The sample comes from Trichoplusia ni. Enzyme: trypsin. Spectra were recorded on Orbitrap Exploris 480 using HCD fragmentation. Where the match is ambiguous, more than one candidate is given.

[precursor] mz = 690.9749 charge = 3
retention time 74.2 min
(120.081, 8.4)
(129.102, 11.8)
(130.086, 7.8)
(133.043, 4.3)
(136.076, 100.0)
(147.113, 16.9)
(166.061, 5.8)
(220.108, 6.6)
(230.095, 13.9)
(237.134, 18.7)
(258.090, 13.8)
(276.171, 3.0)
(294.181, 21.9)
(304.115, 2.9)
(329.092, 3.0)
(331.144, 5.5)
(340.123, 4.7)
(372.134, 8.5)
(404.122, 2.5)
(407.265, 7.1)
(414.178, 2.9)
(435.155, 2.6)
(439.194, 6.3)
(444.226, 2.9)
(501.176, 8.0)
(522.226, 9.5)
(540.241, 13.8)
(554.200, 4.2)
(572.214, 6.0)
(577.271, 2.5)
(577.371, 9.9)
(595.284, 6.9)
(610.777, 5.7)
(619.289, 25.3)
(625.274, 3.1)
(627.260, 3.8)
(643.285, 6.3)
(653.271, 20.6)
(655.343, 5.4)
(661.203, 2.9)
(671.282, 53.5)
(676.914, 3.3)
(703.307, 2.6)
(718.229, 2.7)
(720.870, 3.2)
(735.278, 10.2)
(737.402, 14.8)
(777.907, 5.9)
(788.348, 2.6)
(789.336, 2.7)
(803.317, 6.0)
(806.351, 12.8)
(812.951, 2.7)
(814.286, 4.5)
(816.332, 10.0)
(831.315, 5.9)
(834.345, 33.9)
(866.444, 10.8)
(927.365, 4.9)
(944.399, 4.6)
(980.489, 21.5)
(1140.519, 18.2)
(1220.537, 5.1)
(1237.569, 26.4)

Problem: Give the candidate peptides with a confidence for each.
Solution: VHSDTMYPC(cam)NEC(cam)GLLFK
Assignment confidence: confident, 99%
Close rivals: -

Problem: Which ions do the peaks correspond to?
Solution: 147.11 (y1), 294.18 (y2), 407.27 (y3), 577.37 (y5), 737.40 (y6), 866.44 (y7), 980.49 (y8), 1140.52 (y9), 1237.57 (y10), 619.29 (y10 2+), 237.13 (b2), 439.19 (b4), 540.24 (b5), 671.28 (b6), 834.35 (b7), 129.10 (y1-H2O), 130.09 (y1-NH3), 276.17 (y2-H2O), 1220.54 (y10-NH3), 610.78 (y10-NH3 2+), 522.23 (b5-H2O), 653.27 (b6-H2O), 816.33 (b7-H2O), 643.29 (a6), 806.35 (a7), 230.10 (internal-PC(cam)-CO), 258.09 (internal-PC(cam)), 304.12 (internal-SDT), 331.14 (internal-C(cam)GL), 340.12 (internal-HSD), 372.13 (internal-PC(cam)N), 404.12 (internal-C(cam)NE), 435.16 (internal-SDTM), 444.23 (internal-C(cam)GLL), 501.18 (internal-PC(cam)NE), 661.20 (internal-PC(cam)NEC(cam)), 718.23 (internal-PC(cam)NEC(cam)G), 120.08 (Imm-F), 133.04 (Imm-C(cam)), 136.08 (Imm-Y)

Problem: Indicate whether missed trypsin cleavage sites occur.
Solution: None present.

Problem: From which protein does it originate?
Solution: Zinc finger protein 77-like (LOC113497930, A0A7E5VZM4), residues 489 to 505.

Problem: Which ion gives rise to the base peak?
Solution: m/z 136.076 is assigned as Imm-Y, that is, the immonium ion of tyrosine.